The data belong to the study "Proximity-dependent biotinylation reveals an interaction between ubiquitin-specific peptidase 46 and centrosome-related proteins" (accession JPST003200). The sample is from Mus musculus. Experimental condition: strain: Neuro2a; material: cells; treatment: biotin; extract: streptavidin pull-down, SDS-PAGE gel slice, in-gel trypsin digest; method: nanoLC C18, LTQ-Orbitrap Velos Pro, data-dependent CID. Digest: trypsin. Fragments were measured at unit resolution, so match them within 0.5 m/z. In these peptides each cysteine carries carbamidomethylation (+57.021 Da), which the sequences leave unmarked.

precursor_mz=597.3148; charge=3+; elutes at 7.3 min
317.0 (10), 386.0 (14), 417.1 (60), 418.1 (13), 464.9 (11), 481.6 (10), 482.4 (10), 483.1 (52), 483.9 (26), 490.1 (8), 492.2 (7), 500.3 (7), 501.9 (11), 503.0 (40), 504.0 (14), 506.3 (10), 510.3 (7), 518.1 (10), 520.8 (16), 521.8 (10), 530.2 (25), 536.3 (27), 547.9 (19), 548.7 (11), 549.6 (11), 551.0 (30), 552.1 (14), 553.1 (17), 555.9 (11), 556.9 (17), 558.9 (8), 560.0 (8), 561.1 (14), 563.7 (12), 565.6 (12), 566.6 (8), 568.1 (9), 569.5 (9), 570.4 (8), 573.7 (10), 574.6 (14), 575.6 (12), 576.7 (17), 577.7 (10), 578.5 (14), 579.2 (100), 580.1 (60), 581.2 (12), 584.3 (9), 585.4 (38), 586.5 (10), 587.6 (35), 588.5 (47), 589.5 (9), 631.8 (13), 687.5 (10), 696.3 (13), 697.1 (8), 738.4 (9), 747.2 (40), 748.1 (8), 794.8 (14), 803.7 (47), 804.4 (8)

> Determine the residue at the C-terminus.
The residue is arginine (R).

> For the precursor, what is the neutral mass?
1788.923 Da, found by subtracting 1.00728 from the m/z and multiplying the difference by 3.

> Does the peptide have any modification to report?
No, none.

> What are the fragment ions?
492.2: y4, 574.6: y11^2+, 631.8: y12^2+ +D, 696.3: y13^2+ +E, 747.2: y14^2+ +T, 803.7: y15^2+ +I, 510.3: b5-H2O, 500.3: a5

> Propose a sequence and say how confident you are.
AIITEDGKVNGVTESTR, 99%

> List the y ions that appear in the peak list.
y4, y11, y12, y13, y14 and y15.

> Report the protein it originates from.
PH domain leucine-rich repeat-containing protein phosphatase 1 (Phlpp1, Q8CHE4), residues 1280 to 1296.